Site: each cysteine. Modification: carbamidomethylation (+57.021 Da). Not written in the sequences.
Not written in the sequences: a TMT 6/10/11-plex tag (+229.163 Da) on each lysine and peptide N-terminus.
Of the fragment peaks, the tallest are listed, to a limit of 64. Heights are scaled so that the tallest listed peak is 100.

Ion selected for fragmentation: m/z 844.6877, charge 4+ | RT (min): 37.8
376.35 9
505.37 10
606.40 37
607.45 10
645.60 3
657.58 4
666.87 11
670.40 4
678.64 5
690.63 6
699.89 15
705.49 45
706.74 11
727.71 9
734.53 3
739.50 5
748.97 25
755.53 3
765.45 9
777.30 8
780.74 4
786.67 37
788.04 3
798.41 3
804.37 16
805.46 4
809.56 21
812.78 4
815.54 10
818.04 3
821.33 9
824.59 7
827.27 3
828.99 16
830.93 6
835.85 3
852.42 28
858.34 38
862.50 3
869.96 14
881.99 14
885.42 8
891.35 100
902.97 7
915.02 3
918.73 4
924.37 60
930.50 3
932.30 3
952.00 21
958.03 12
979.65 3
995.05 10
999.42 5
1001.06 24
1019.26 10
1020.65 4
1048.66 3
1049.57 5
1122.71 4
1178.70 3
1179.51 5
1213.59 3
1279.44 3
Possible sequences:
- M(ox)PSHQGAEQQQQQHHVFISQVVTEK - 99%
PTMs: oxidation on M1
Elemental formula: C140[13C]8H233N41[15N]2O45S
Matched intensity: 60%
Source protein: Protein transport protein Sec31A (SEC31A, O94979)
Protein's organism: Homo sapiens
Neutral mass: 3374.722 Da
Fragment ions:
* 891.35 = y13^2 or b21^3
* 924.37 = b22^3
* 705.49 = y4
* 858.34 = b20^3
* 606.40 = y3
* 786.67 = b18^3
* 748.97 = b17^3
* 699.89 = b16^3
* 881.99 = y13-18^2
* 958.03 = b23^3
* 666.87 = b15^3
* 505.37 = y2
* 1019.26 = y15^2
* 815.54 = b19^3
* 607.45 = y3 M+1
* 376.35 = y1
* 765.45 = y17^3
* 999.42 = b15^2
* 1122.71 = b17^2
* 862.50 = b13^2
* 734.53 = b11^2
* 1213.59 = b19-18^2
* 818.04 = y12-18^2

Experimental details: Origin (species): Homo sapiens. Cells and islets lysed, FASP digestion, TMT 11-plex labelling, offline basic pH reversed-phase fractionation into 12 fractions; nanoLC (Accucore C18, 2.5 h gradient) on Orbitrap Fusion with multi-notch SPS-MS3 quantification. Conditions of this sample: run type: fraction series; material: hiPSC-derived pancreatic endocrine cells and adult pancreatic islets (mixed in TMT pool); extract: basic pH reversed-phase peptide fraction. Protease for the digest: trypsin. The instrument was Orbitrap Fusion, and the fragmentation method was CID. Fragment masses are of low resolution, good to about 0.5 m/z.